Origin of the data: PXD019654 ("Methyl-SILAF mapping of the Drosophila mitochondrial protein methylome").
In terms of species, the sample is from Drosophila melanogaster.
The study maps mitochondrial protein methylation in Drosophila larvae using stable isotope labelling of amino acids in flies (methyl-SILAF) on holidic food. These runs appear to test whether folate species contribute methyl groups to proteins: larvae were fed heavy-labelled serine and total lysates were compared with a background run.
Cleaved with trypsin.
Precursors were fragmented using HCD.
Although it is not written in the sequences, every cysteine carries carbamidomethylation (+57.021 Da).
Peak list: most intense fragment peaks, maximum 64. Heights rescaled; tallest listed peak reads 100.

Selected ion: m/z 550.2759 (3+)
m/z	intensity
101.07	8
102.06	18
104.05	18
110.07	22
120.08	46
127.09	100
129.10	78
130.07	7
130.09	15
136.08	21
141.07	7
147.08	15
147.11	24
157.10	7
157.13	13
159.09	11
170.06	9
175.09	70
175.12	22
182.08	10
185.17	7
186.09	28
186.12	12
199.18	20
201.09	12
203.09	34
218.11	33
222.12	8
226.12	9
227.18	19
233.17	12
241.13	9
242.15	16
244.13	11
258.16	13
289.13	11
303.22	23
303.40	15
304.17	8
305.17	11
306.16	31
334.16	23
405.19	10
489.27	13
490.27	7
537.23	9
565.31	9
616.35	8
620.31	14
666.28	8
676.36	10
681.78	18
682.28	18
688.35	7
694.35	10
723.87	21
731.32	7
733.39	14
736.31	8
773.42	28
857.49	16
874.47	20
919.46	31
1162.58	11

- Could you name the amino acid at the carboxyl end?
  The residue is lysine (K).

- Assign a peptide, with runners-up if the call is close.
    AMANVDKGELMDQVK - almost certain

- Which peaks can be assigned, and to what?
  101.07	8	imm Q
102.06	18	imm E
104.05	18	imm M
110.07	22	?
120.08	46	?
127.09	100	?
129.10	78	y1-H2O
130.07	7	?
130.09	15	y1-NH3
136.08	21	?
141.07	7	?
147.08	15	?
147.11	24	y1
157.10	7	?
157.13	13	?
159.09	11	?
170.06	9	?
175.09	70	a2
175.12	22	?
182.08	10	?
185.17	7	?
186.09	28	?
186.12	12	?
199.18	20	?
201.09	12	?
203.09	34	b2
218.11	33	?
222.12	8	?
226.12	9	?
227.18	19	?
233.17	12	?
241.13	9	?
242.15	16	?
244.13	11	?
258.16	13	?
289.13	11	?
303.22	23	?
303.40	15	?
304.17	8	?
305.17	11	?
306.16	31	?
334.16	23	?
405.19	10	?
489.27	13	y4
490.27	7	?
537.23	9	?
565.31	9	?
616.35	8	?
620.31	14	y5
666.28	8	?
676.36	10	?
681.78	18	?
682.28	18	?
688.35	7	y12++
694.35	10	?
723.87	21	y13++
731.32	7	?
733.39	14	y6
736.31	8	?
773.42	28	?
857.49	16	?
874.47	20	?
919.46	31	y8
1162.58	11	y10

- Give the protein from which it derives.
  Mitochondrial import inner membrane translocase subunit (Dmel\CG34132, Q0E8V7), residues 2 to 16.

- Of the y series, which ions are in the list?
  y1, y4, y5, y6, y8, y10, y12 and y13.

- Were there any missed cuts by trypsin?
  n = 1; after K7.